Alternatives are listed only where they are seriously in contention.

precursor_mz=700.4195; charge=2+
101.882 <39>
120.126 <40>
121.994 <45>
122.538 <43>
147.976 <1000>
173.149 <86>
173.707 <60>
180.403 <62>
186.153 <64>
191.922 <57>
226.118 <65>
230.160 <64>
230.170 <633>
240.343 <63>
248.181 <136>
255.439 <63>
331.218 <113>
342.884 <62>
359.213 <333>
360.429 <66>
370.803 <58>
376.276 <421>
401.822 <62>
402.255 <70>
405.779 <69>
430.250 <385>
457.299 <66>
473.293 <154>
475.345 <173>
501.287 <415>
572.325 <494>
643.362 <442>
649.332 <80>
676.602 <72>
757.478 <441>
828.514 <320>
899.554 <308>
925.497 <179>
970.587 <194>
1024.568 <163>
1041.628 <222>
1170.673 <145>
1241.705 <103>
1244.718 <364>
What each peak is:
| m/z | ion |
|---|---|
| 376.28 | y1 |
| 475.35 | y2 |
| 757.48 | y5 |
| 828.51 | y6 |
| 899.55 | y7 |
| 970.59 | y8 |
| 1041.63 | y9 |
| 359.21 | b1 |
| 430.25 | b2 |
| 501.29 | b3 |
| 572.33 | b4 |
| 643.36 | b5 |
| 925.50 | b8 |
| 1024.57 | b9 |
| 331.22 | a1 |
| 402.26 | a2 |
| 473.29 | a3 |
| 226.12 | internal PQ |
| 230.17 | whole tag |
Leading candidate: (tmt)-EAAAAGPQVK(tmt)
P(correct): 0.98
Elemental formula: C56[13C]8H108N14[15N]2O18
Calculated monoisotopic mass: 1398.8237 Da
Precursor mass error: +0.6 ppm
Matched intensity: 65%
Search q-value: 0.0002
Measured neutral mass: 1398.824 Da
Order not fixed by the main ion series: G6-Q8

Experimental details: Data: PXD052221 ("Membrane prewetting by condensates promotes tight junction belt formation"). In terms of species, the sample is from Canis lupus familiaris. Sample conditions: strain: MDCK-II. The digest was prepared with trypsin. Source instrument: Orbitrap Fusion Lumos.